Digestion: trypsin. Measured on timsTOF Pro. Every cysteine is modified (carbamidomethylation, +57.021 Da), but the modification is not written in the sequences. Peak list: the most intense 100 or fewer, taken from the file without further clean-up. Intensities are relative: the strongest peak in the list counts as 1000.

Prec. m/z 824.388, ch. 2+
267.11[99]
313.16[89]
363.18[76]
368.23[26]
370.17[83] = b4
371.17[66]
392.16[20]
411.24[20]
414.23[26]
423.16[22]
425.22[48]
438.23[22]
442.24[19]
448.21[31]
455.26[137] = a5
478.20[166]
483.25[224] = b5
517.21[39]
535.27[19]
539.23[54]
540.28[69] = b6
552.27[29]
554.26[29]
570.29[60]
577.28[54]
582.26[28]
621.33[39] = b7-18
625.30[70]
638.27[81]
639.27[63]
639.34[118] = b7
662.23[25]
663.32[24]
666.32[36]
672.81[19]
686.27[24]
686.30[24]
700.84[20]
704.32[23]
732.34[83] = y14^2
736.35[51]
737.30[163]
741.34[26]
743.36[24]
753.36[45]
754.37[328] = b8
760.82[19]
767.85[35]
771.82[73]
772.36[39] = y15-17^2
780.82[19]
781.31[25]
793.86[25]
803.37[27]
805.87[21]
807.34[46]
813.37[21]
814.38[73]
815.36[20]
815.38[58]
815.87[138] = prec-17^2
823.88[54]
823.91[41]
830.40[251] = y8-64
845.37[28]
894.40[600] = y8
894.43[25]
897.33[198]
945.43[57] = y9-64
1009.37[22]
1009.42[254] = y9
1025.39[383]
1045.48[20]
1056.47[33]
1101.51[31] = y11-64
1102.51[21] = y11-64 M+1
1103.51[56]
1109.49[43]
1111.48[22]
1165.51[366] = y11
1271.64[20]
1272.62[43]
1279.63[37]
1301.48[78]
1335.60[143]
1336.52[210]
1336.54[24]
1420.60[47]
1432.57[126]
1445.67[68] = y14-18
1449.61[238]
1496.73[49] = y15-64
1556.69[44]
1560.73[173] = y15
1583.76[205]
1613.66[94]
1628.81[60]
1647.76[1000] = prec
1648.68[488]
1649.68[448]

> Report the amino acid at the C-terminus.
Residue: arginine (R).

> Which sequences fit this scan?
SPQGIGVDPGTTM(+15.99)TDR
P(correct): 99%

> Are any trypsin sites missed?
No missed cleavages.

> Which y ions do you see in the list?
y8, y9, y11, y14 and y15.

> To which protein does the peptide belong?
Basal cell adhesion molecule isoform X1 (bcam, A0A6P6R5Z5, Carassius auratus), residues 77 to 92.